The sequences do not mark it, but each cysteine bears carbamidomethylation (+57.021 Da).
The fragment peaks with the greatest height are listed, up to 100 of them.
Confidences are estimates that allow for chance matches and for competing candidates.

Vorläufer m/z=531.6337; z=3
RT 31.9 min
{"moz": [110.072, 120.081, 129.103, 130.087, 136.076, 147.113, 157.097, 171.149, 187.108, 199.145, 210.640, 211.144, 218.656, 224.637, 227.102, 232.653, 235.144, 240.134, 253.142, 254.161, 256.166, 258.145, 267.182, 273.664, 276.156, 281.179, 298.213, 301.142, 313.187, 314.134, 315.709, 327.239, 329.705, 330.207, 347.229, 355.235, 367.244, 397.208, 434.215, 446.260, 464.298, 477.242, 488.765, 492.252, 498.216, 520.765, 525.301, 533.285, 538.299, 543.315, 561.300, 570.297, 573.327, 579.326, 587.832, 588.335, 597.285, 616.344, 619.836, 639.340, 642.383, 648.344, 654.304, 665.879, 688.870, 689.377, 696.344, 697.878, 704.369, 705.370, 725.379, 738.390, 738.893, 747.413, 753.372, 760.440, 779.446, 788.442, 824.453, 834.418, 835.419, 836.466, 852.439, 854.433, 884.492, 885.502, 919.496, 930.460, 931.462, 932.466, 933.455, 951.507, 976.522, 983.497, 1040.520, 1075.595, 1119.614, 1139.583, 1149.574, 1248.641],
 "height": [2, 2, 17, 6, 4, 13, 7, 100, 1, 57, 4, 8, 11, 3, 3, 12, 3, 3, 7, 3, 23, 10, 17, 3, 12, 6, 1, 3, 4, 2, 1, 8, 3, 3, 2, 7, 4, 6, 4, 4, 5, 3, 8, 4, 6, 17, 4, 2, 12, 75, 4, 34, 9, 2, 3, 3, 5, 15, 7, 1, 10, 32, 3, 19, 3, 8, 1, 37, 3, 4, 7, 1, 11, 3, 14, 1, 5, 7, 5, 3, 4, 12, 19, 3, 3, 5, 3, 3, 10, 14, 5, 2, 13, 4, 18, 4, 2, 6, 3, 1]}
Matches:
- VVVGVVGM(+15.99)GHVPGIEK - very strong, 99%
PTMs: oxidation on M8
Elemental formula: C71H121N19O20S
Monoisotopic mass: 1591.8756 Da
Explained intensity: 70%
Source protein: TraB domain-containing protein (TRABD, Q9H4I3)
Protein positions: 291-306
Precursor neutral mass: 1591.879 Da
Residues the ladder does not order: G13-I14
Fragment ions: H immonium = 110.072; y1-H2O = 129.103; y1-NH3 = 130.087; y1 = 147.113; int(VG) = 157.097; a2 = 171.149; b2 = 199.145; int(VVG) = 256.166; y2-H2O = 258.145; y2 = 276.156; b3 = 298.213; int(GVVG) = 313.187; a4 = 327.239; b4 = 355.235; int(PGIE) = 397.208; y4 = 446.260; y10-CH4SO++ = 488.765; y9++ = 492.252; y10++ = 520.765; y5-H2O = 525.301; y11-CH4SO++ = 538.299; y5 = 543.315; y11++ = 570.297; y12-CH4SO++ = 587.832; y12-CH4SO++ M+1 = 588.335; y13-CH4SO++ = 616.344; y12++ = 619.836; y13-H2O++ = 639.340; y6 = 642.383; y13++ = 648.344; y14-CH4SO++ = 665.879; y14-H2O++ = 688.870; y14++ = 697.878; y15-NH3++ = 738.893; y15++ = 747.413; y7 = 779.446; y8 = 836.466; y9-CH4SO = 919.496; b10 = 951.507; y10-CH4SO = 976.522; y9 = 983.497; y10 = 1040.520; y11-CH4SO = 1075.595; y11 = 1139.583

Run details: Species of origin: Homo sapiens. Fragment ions were generated by HCD.